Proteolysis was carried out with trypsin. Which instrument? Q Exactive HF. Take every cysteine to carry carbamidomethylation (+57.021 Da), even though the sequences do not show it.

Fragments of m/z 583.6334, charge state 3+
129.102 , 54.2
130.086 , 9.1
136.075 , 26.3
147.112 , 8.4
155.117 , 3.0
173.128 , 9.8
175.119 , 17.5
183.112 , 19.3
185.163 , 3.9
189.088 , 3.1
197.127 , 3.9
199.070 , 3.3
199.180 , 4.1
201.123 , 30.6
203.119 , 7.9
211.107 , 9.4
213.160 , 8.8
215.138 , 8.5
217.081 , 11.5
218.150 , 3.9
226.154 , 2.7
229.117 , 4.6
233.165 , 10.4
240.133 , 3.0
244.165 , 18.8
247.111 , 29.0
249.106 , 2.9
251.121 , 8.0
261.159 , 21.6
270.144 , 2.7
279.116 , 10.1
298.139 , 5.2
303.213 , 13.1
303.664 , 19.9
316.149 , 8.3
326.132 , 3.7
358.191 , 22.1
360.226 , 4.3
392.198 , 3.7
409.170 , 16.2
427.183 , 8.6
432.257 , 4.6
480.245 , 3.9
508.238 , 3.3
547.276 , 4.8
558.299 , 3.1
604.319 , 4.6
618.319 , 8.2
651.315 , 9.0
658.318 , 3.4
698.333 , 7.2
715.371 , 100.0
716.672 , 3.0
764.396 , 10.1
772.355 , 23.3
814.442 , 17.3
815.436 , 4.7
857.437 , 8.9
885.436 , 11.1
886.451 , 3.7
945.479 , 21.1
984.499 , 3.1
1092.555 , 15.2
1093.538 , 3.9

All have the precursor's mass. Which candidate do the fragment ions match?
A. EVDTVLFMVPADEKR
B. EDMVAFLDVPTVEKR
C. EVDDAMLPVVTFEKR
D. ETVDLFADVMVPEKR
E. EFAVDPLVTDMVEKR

A

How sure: secure, 99%
Peak identities: 715.371 is y6; 201.123 is a2; 358.191 is y6(2+); 945.479 is y8; 175.119 is y1; 814.442 is y7; 1092.555 is y9; 303.213 is y2; 211.107 is b2-H2O; 427.183 is b4-H2O; 316.149 is a3; 618.319 is y5; 547.276 is y4; 432.257 is y3; 229.117 is b2; 360.226 is internal-VLF; 326.132 is b3-H2O; 392.198 is internal-LFM